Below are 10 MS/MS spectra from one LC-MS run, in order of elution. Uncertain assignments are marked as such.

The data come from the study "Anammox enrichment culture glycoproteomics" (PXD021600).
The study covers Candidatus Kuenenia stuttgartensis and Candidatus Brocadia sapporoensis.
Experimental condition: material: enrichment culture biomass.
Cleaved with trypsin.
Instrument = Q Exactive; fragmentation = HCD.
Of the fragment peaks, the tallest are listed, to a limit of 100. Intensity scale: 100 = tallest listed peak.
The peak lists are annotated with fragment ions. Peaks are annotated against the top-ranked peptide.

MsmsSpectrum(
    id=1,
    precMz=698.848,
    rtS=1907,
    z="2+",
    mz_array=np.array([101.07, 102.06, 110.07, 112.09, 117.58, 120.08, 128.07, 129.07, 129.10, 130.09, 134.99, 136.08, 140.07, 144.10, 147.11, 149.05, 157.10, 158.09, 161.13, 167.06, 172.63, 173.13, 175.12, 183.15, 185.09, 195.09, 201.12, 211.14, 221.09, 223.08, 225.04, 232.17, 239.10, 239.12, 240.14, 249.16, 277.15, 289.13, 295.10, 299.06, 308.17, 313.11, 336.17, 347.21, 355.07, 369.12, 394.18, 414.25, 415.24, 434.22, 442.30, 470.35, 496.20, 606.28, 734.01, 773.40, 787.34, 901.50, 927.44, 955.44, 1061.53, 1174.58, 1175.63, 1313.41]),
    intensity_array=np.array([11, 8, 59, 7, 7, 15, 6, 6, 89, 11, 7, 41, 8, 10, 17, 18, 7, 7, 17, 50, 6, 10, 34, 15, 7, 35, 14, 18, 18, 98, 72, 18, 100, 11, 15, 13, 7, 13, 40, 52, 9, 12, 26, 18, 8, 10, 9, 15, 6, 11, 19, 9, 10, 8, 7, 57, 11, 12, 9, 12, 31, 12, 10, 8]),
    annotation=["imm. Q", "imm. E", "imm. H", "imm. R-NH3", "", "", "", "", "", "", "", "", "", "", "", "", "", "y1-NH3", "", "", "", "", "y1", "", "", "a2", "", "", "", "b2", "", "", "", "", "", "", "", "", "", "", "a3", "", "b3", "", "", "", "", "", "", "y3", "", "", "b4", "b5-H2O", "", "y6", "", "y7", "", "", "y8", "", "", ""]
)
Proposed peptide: (fo)-GHLC(cam)KPIEMQR (likely, 80%)
Neutral mass: 1395.681 Da

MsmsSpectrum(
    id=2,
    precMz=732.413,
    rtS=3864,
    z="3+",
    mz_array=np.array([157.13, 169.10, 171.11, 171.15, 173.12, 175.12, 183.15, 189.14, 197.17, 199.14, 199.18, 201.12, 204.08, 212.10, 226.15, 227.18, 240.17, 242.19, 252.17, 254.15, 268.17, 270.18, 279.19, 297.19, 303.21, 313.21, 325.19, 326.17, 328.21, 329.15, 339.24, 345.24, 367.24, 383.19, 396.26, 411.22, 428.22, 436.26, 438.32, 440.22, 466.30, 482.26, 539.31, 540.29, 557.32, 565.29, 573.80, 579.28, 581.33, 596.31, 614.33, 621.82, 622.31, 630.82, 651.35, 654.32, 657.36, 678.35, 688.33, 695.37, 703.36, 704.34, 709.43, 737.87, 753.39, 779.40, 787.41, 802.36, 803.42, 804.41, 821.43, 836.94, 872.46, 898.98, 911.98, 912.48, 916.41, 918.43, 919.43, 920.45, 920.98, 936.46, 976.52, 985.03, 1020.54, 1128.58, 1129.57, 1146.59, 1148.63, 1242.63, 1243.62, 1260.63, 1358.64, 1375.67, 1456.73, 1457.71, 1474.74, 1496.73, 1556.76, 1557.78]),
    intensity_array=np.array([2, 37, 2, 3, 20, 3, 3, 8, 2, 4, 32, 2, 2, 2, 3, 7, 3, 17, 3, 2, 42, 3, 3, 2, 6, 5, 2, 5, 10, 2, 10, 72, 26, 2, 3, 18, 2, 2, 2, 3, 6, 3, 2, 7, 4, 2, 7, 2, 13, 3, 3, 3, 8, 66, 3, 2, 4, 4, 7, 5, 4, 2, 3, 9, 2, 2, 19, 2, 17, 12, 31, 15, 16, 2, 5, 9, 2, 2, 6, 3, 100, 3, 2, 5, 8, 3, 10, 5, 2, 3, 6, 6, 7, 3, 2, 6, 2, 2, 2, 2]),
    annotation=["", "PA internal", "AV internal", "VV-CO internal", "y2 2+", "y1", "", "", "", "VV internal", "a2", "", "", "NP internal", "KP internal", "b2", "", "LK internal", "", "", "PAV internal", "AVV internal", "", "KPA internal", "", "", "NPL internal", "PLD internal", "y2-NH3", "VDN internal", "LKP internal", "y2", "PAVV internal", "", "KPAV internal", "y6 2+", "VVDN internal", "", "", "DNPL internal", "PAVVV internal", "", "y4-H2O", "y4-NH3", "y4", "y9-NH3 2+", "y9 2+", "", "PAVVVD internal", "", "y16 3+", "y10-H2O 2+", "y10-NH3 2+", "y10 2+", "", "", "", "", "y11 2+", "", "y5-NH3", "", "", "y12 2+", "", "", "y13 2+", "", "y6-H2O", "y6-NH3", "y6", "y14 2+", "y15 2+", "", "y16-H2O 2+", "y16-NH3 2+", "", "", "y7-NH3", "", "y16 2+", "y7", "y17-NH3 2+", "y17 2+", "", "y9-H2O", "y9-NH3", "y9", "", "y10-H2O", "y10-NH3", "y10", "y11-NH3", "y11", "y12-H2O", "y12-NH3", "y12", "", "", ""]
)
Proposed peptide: LLKPAVVVDNPLDTYPDR(me)R (likely, 75%); alternatively LLKPAVVVDNPLDTYPDRR(me) (unlikely, 10%)
Localization is not certain.
Neutral mass: 2194.217 Da

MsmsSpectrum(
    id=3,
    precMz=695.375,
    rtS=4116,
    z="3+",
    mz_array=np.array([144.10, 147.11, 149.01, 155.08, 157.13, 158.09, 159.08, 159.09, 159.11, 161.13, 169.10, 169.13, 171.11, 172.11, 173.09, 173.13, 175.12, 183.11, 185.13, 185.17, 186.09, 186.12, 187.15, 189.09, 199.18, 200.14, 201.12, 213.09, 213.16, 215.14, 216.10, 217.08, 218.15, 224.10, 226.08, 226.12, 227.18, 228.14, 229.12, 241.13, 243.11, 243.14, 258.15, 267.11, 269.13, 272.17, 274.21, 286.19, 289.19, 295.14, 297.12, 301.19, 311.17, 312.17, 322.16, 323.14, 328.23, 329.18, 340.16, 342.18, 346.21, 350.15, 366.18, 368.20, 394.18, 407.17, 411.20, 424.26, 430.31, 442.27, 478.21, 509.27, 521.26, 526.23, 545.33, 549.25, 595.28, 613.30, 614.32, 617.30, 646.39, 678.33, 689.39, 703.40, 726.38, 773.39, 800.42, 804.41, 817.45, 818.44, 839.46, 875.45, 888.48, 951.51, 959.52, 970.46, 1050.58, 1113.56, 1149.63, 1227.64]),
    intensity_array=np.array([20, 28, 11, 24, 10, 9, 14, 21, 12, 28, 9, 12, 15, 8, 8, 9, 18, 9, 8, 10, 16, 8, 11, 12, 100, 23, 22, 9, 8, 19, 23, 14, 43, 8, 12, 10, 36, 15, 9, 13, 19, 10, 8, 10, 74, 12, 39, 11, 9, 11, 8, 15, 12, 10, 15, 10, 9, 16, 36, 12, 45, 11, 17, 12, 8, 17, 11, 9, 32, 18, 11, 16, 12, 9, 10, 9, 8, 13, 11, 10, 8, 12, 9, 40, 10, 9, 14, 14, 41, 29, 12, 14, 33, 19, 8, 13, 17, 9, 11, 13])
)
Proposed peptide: no reliable match
Neutral mass: 2083.103 Da

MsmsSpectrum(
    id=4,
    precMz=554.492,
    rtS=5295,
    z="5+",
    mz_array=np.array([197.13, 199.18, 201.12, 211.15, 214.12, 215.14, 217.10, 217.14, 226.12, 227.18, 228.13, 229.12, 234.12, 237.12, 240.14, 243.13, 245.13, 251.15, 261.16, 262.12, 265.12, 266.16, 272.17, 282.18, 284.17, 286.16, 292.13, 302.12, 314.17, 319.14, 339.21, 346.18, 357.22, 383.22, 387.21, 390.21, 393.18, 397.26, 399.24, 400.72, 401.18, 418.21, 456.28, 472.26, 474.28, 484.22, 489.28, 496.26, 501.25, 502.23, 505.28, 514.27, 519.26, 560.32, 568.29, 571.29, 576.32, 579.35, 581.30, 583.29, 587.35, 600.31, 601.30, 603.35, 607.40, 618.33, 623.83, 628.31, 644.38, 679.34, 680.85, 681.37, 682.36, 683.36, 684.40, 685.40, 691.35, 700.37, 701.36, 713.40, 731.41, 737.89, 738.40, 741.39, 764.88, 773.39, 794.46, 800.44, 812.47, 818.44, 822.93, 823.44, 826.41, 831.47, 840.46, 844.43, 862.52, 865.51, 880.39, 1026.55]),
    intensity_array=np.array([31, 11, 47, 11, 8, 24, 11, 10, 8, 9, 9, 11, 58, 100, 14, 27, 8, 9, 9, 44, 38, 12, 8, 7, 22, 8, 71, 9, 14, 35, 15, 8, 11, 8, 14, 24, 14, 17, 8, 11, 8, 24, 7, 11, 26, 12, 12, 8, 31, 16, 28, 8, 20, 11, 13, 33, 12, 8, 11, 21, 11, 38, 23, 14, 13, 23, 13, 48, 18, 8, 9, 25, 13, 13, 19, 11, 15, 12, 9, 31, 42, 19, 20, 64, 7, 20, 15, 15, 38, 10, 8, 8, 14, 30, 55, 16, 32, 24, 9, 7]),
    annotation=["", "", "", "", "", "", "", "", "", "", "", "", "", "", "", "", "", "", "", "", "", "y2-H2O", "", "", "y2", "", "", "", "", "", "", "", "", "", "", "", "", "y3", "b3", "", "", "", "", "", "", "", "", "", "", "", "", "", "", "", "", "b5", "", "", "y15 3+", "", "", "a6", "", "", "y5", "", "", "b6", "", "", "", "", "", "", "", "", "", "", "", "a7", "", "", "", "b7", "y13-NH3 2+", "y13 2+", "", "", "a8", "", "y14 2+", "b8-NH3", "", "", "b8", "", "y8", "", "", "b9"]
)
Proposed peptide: RLEGDGLVWPVWDMNHPGTPILHK picked at isotope +1 (confident, 99%)
Elemental formula: C127H191N35O33S | Neutral mass: 2767.424 Da (M+1 peak)

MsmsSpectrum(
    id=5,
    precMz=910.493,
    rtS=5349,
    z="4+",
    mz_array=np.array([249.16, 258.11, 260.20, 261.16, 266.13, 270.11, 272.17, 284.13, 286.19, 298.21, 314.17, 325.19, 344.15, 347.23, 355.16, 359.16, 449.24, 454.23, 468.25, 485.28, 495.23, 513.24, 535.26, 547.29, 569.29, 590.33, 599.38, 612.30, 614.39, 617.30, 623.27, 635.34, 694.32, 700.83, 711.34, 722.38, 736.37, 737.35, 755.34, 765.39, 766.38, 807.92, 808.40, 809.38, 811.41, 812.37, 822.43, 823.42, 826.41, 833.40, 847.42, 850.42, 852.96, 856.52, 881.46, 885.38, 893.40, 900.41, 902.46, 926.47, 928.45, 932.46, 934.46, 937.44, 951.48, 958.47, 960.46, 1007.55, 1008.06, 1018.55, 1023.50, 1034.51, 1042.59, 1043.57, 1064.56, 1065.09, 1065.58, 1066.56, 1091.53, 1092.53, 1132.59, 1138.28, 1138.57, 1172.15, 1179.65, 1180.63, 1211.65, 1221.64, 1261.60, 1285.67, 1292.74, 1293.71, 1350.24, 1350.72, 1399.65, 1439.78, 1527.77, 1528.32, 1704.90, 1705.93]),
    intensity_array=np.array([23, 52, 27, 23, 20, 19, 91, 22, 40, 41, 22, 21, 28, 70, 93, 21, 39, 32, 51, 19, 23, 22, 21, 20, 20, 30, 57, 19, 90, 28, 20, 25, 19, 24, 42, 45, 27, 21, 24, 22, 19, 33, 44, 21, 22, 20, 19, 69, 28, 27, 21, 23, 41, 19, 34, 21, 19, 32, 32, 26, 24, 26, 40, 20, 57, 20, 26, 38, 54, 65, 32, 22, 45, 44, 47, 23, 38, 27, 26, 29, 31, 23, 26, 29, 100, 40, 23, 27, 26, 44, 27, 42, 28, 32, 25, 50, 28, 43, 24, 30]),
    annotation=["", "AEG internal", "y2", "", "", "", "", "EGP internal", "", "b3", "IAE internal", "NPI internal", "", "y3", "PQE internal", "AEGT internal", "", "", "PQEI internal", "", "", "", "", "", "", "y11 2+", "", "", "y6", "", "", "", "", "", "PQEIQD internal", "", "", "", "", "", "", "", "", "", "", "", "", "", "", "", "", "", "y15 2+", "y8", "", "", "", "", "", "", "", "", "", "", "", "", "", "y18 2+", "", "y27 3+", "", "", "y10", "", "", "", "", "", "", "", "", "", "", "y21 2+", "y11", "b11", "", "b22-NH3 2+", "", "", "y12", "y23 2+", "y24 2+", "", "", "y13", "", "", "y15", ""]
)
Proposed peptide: IIAEGTPQEIQDSKNPIVHQFIHGELEGPISIK picked at isotope +1 (probable, 95%)
Elemental formula: C163H261N43O51 | Neutral mass: 3637.943 Da (M+1 peak)

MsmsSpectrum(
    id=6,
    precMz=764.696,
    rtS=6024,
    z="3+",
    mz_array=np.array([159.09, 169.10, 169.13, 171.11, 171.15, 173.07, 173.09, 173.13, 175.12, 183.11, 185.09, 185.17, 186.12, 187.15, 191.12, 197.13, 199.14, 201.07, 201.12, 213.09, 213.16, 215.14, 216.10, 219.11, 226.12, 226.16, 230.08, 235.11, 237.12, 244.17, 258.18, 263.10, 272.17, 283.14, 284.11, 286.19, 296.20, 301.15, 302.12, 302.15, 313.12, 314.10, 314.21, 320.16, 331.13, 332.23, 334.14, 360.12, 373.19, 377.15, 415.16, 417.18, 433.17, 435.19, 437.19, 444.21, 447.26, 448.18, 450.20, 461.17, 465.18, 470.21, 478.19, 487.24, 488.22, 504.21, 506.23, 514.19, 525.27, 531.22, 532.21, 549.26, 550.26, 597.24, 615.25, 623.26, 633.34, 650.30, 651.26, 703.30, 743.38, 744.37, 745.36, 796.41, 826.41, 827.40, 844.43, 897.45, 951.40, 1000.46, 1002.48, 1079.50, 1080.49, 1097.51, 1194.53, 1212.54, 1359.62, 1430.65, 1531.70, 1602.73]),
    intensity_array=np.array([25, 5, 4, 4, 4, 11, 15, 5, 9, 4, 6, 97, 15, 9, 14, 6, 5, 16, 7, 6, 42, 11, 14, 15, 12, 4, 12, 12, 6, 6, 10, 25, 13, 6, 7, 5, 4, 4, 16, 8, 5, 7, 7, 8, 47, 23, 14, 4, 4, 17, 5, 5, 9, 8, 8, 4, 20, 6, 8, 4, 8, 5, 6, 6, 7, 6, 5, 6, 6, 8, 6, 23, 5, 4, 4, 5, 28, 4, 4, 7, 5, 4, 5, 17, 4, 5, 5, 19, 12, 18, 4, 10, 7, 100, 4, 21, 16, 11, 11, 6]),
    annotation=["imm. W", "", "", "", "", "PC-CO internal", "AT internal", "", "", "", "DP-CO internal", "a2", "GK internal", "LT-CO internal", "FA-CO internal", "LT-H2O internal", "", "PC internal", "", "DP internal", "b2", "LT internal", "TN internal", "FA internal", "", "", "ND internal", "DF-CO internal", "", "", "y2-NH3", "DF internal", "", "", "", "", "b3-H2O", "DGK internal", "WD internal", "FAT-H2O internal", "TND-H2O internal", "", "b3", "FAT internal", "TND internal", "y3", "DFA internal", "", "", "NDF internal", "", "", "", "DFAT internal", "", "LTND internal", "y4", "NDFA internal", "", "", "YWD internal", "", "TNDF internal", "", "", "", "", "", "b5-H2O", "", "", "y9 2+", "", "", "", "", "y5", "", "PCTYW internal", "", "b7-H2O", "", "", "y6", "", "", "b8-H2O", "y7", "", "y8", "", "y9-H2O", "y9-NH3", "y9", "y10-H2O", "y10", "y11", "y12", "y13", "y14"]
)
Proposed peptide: VLTNDFATAFDPCTYWDGKK (confident, 99%)
Elemental formula: C105H150N24O32S | Neutral mass: 2291.066 Da

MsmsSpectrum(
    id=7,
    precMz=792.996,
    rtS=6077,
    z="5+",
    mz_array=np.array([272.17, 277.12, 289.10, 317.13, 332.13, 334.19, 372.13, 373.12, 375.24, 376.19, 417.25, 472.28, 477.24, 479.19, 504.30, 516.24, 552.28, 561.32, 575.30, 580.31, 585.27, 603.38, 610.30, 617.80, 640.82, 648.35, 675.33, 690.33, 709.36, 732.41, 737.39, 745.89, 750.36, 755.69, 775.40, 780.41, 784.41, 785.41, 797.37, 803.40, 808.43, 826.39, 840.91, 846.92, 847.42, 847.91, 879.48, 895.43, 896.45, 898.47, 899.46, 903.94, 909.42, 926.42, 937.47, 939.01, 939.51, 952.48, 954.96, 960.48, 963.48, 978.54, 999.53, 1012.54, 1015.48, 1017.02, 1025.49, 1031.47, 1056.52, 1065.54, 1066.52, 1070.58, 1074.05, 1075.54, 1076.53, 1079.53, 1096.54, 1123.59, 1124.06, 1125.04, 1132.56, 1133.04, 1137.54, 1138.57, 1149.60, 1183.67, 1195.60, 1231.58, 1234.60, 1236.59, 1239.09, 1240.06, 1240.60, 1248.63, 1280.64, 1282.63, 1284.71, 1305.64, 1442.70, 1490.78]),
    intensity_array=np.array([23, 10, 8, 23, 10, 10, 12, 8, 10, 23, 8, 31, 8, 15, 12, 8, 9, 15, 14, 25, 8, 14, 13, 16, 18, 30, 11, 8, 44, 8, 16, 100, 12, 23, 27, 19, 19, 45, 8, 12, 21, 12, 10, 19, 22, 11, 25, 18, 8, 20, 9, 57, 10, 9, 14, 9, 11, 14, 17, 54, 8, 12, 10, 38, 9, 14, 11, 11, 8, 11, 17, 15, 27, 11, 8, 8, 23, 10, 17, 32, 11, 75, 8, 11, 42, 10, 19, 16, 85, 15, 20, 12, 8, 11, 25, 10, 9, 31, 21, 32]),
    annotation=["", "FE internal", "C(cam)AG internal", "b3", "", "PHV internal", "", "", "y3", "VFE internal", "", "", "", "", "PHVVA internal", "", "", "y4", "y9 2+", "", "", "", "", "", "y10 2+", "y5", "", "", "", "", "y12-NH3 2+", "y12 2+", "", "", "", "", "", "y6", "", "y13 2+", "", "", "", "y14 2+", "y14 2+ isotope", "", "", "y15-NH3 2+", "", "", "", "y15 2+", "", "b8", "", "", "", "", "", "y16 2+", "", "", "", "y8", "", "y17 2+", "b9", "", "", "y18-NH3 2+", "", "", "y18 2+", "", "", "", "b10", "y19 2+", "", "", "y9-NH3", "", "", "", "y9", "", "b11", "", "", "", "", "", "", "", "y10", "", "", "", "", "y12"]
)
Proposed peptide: GC(cam)VFEPHVVAVC(cam)AGTEVNLLNSDPIMHNLHSWSIR picked at isotope +2 (confident, 99%)
Elemental formula: C173H268N50O51S3 | Neutral mass: 3959.944 Da (M+2 peak)

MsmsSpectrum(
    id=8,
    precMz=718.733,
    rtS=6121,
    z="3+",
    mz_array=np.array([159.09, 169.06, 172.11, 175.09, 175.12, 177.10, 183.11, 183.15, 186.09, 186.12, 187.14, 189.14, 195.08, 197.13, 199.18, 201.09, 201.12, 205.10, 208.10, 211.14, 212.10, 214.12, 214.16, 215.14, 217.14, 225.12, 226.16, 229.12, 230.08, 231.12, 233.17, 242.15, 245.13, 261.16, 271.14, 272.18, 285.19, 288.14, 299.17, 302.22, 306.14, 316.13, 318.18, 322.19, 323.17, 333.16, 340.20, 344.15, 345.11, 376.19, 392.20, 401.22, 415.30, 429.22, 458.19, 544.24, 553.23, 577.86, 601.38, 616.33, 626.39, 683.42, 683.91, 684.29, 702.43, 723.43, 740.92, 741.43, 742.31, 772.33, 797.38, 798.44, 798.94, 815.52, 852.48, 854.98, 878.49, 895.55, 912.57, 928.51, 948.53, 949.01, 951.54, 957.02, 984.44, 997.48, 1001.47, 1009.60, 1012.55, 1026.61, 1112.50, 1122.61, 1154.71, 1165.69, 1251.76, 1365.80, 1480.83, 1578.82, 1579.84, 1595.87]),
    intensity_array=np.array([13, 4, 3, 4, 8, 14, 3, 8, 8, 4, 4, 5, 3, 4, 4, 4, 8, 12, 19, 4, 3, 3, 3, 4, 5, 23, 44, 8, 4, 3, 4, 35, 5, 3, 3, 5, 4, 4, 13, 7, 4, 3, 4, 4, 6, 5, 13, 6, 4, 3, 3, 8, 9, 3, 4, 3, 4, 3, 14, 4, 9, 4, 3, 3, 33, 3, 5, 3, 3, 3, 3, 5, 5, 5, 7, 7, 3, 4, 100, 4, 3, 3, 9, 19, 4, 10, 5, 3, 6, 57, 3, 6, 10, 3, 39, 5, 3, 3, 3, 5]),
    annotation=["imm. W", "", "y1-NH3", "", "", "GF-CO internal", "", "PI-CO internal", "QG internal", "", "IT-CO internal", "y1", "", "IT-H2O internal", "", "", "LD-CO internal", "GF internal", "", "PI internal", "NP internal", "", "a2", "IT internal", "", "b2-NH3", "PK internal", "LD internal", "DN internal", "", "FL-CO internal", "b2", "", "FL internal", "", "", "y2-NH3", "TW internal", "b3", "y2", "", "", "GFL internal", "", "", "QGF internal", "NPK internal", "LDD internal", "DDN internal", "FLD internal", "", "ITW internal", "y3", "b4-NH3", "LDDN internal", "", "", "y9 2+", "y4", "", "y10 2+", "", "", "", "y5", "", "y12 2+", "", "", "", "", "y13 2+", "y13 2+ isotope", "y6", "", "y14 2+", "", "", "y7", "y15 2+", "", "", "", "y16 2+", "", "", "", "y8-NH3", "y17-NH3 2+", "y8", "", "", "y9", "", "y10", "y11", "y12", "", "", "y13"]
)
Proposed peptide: LQGFLDDNPKNPITWLIR(me) (probable, 90%)
Elemental formula: C100H156N26O27 | Neutral mass: 2153.177 Da

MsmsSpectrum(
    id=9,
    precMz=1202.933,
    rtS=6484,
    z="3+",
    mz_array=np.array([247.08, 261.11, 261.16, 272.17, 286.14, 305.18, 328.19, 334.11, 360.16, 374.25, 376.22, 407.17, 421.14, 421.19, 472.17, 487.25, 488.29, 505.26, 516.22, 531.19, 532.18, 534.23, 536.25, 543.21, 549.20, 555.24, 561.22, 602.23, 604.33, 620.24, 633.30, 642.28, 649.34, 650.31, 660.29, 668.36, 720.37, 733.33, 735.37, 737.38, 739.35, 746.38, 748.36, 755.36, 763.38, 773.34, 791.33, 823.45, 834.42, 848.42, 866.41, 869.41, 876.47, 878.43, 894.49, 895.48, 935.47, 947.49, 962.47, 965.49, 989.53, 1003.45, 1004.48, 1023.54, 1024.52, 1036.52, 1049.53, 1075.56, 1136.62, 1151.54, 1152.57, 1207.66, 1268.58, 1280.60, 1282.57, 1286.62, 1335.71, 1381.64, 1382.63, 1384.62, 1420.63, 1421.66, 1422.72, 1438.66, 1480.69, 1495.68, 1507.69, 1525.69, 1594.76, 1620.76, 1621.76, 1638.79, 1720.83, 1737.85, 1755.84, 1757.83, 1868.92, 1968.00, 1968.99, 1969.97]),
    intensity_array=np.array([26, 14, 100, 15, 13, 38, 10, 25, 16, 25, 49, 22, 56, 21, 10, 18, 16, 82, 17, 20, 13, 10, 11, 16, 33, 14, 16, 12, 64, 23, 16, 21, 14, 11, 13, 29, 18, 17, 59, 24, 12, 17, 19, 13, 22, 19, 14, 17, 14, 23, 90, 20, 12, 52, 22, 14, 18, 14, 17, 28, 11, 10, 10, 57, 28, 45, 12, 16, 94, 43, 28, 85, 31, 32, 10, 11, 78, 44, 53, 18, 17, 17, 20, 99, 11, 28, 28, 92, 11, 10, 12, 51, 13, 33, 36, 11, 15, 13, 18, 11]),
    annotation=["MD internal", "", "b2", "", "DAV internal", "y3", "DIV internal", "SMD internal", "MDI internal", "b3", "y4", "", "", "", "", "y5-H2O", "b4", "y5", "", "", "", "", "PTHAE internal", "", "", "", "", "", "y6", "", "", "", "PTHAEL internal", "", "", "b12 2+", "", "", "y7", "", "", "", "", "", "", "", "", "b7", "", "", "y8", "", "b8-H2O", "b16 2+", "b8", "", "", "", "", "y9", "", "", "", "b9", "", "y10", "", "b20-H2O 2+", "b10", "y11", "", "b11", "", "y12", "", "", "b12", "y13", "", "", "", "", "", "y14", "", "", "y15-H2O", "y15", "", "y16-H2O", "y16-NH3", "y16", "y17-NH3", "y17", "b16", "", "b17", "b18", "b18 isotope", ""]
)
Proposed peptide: FIINPTHAELAQSSMDIVISGTEDAVMMVEASAK picked at isotope +1 (confident, 99%)
Elemental formula: C155H253N39O53S3 | Neutral mass: 3605.777 Da (M+1 peak)

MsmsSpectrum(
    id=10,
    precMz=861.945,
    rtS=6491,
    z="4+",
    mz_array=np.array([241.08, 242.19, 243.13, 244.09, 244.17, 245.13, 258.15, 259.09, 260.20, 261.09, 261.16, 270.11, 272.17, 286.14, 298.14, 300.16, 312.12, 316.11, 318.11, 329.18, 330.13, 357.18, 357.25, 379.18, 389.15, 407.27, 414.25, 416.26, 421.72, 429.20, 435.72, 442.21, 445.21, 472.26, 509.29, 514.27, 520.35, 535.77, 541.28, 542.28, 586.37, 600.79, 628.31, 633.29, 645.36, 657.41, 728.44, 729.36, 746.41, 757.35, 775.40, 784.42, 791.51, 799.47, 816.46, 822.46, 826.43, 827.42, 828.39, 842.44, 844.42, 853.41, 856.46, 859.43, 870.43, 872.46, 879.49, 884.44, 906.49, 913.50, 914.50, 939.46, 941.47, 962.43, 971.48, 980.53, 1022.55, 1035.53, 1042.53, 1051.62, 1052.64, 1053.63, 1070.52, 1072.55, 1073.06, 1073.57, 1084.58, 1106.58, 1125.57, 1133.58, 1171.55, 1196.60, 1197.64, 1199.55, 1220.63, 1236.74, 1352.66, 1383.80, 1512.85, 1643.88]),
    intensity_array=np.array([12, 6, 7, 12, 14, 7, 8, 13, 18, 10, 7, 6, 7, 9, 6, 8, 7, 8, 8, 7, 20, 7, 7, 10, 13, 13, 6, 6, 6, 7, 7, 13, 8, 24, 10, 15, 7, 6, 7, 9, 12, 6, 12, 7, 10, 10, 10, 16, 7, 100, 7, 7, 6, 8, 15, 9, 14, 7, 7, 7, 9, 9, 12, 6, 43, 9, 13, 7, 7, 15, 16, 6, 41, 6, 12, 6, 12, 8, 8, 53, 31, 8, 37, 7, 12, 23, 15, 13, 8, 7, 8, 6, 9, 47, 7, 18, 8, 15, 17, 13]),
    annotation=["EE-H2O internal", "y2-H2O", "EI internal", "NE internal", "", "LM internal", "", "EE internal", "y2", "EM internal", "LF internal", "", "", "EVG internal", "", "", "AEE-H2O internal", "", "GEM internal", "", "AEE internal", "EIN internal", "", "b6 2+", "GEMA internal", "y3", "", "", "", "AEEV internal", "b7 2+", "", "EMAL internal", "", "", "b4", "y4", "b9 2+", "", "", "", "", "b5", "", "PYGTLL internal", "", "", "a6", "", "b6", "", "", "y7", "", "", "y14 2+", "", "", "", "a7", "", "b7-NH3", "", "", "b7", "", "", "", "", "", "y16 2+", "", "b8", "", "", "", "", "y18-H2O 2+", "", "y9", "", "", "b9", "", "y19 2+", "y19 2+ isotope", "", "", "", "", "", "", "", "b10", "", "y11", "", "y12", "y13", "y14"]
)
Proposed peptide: DREINEIAEEVGEMALMEFGKPYGTLLFLK picked at isotope +2 (confident, 99%)
Elemental formula: C155H244N36O48S2 | Neutral mass: 3443.751 Da (M+2 peak)